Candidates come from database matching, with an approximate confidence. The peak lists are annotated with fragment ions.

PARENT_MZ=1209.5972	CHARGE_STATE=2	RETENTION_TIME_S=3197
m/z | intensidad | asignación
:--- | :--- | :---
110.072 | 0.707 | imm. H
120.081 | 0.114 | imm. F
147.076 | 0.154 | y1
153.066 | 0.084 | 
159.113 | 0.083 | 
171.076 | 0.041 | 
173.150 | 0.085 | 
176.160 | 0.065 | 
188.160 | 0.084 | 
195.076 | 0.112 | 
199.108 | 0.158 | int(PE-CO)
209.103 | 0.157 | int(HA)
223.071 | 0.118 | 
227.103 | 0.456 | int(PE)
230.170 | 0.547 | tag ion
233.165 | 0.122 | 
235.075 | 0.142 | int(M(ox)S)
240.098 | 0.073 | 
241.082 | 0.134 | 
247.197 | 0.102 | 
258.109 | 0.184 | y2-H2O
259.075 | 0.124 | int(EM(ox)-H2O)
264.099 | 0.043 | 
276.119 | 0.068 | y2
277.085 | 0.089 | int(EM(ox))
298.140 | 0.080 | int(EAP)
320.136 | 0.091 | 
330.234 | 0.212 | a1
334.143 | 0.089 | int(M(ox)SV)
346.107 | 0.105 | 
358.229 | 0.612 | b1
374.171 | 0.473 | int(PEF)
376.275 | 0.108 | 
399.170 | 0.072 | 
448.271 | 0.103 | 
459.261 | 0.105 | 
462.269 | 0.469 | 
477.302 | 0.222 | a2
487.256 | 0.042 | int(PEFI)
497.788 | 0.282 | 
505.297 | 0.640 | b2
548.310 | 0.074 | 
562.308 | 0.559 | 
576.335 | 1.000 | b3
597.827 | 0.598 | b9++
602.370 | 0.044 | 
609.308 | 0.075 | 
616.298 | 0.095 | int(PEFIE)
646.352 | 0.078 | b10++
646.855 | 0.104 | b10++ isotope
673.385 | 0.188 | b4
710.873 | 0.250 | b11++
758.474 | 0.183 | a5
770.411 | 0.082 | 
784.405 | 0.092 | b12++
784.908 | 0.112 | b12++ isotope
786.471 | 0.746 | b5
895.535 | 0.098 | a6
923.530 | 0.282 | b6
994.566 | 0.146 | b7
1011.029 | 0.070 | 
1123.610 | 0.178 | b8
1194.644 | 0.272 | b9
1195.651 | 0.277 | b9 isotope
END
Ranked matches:
- (tmt)-QFAPIHAEAPEFIEM(ox)SVEQ: 0.99
Chemical formula: C106[13C]4H165N24[15N]O34S
Monoisotopic mass: 2417.1776 Da
Error: +0.9 ppm
Backbone bonds with an ion: 14 of 18
Specificity: one end was not made by the enzyme
Residues whose order the peaks leave open: I13-V17

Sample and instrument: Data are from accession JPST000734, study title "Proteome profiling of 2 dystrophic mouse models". The specimen is from Mus musculus. Sample details: strain: C57BL/6 background; material: tibialis anterior muscle; health: mixed: healthy and Duchenne muscular dystrophy models; time: 80 weeks of age; multiplexed genotypes: wild type, mdx, mdx52 (3 mice each); fraction: IEF fraction 26. Enzyme used for proteolysis: trypsin. MS/MS on Q Exactive, fragmentation by HCD.